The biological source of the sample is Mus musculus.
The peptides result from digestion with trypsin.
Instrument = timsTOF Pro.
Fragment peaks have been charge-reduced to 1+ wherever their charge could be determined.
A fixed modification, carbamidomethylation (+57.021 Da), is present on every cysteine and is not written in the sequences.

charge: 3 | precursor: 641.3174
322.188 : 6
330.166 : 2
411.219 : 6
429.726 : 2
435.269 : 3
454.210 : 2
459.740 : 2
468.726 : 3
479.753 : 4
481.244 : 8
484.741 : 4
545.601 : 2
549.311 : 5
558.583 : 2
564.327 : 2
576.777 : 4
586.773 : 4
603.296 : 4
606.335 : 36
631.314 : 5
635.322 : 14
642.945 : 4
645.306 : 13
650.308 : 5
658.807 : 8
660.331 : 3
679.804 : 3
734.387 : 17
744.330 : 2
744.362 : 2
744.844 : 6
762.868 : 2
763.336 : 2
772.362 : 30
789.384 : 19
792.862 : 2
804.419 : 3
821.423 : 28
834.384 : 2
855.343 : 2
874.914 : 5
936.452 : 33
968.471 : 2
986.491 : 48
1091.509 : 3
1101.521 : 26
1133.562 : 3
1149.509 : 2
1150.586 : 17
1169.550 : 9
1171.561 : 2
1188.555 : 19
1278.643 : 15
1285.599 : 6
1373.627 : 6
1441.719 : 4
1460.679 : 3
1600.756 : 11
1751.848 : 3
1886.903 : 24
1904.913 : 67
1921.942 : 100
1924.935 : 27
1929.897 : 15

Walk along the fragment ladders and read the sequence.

In neutral form, the 3+ precursor at m/z 641.3174 has a mass of 1920.930 Da.

y ions, from the C-terminus, starting at water plus a proton (19.018):
y2 322.188: +303.170 = a gap (could be F + R, in either order)
y3 435.269: +113.081 = L/I
y4 549.311: +114.042 = N
y5 606.335: +57.024 = G
y6 734.387: +128.052 = Q
y7 821.423: +87.036 = S
y8 936.452: +115.029 = D
y? 1150.586: +214.134 = a gap (could be L/I + T, in either order)
y? 1278.643: +128.057 = Q
y? 1441.719: +163.076 = Y
Taking the last y ion from MH+ leaves 480.22 = a gap (residues unknown)

The b ladder begins at 1.007 (a proton) and is read from the N-terminus:
b? 481.244: +480.237 = a gap (residues unknown)
b? 772.362: +291.118 = a gap (could be Q + Y, in either order)
b? 986.491: +214.129 = a gap (could be L/I + T, in either order)
b? 1101.521: +115.030 = D
b? 1188.555: +87.034 = S
b? 1373.627: +185.072 = a gap (could be A + N, or G + Q, in either order)
b? 1600.756: +227.129 = a gap (could be A + R, or L/I + N, or Q + V, in either order)
Beyond the last b ion, up to the whole peptide (MH+, less water): 303.17 = a gap (could be F + R, in either order)

Combined: [gap 480.237]YQ[gap 214.129]DSQGNL[gap 303.170]. These steps give only the mass of each gap. Leu and Ile weigh the same, so both are written L.

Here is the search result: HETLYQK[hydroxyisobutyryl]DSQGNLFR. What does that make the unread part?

Gap 480.237 -> HETL (480.233)
Gap 214.129 -> K[hydroxyisobutyryl] (214.132)
Gap 303.170 -> FR (303.170)
The peptide's calculated mass is 1920.933 Da.

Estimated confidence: 0.90
Interpreted peaks: 1921.942 precursor, 986.491 b7, 606.335 y5, 936.452 y8, 772.362 b6, 821.423 y7, 1101.521 b8, 1188.555 b9, 734.387 y6, 1150.586 y9, 1278.643 y10, 635.322 precursor-H2O 3+, 1600.756 b13, 658.807 b10 2+, 481.244 b4, 322.188 y2, 411.219 y7 2+, 1373.627 b11, 549.311 y4, 631.314 y10-NH3 2+, 484.741 b7-H2O 2+, 1441.719 y11, 1133.562 y9-NH3, 468.726 y8 2+, 435.269 y3, 968.471 b7-H2O, 330.166 internal-K[hydroxyisobutyryl]D, 744.330 b12 2+, 744.362 a6